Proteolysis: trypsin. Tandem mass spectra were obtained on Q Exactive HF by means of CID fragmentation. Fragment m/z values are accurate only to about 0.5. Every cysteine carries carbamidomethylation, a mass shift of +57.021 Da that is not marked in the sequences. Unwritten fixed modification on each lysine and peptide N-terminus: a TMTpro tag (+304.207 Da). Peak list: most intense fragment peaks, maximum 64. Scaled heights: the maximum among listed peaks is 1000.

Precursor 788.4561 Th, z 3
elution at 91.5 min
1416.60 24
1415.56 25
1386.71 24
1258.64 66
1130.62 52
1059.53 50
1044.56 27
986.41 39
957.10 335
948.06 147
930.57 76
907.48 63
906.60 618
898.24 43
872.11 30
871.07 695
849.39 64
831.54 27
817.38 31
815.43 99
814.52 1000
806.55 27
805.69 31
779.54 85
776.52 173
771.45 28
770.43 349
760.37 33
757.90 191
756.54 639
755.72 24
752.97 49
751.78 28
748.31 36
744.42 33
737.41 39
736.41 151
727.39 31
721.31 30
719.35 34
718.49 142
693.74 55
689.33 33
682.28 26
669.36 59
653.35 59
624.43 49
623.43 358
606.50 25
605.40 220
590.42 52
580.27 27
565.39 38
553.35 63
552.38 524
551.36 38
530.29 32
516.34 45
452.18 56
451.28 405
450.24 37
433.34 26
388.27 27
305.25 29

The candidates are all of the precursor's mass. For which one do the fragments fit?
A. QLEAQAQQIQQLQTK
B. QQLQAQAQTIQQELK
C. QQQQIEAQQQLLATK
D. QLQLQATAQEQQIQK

QQQQIEAQQQLLATK, labeled C.

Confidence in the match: 0.99
Peak labels: 451.28 -> y1+, 452.18 -> y1+ isotope, 552.38 -> y2+, 605.40 -> y3-H2O+, 606.50 -> y3-H2O+ isotope, 623.43 -> y3+, 624.43 -> y3+ isotope, 689.33 -> b3+, 718.49 -> y4-H2O+, 719.35 -> y4-H2O+ isotope, 736.41 -> y4+, 737.41 -> y4+ isotope, 757.90 -> b10++, 814.52 -> b11++, 817.38 -> b4+, 831.54 -> y5-H2O+, 871.07 -> b12++, 906.60 -> b13++, 930.57 -> b5+, 948.06 -> b14-H2O++, 957.10 -> b14++, 1059.53 -> b6+, 1130.62 -> b7+, 1258.64 -> b8+, 1386.71 -> b9+